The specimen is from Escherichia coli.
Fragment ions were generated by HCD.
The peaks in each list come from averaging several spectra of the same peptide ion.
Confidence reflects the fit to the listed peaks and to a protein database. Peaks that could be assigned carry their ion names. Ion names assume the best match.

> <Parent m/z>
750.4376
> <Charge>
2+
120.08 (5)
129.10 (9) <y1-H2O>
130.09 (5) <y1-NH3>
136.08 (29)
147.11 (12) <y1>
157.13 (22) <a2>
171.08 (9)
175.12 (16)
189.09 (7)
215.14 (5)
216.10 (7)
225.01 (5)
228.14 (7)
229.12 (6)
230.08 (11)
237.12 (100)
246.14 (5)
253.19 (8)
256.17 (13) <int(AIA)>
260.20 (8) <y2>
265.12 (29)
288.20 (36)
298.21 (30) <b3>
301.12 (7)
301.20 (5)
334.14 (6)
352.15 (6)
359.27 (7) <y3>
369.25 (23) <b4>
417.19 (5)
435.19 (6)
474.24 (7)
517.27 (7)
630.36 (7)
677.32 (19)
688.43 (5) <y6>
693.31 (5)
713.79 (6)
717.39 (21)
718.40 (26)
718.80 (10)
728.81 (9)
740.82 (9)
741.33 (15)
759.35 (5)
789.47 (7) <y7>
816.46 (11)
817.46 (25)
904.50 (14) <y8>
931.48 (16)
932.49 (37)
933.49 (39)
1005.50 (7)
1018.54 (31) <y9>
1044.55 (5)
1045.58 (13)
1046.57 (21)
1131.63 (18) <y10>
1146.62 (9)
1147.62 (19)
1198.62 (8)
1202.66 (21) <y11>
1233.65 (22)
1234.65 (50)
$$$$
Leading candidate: IAIALNDTTEVVIK [high]
PTMs: none; Elemental formula: C67H118N16O22; Protein: Sec translocon accessory complex subunit YajC (yajC, P0ADZ7); Residues the ladder does not order: I1-I3, T9-V11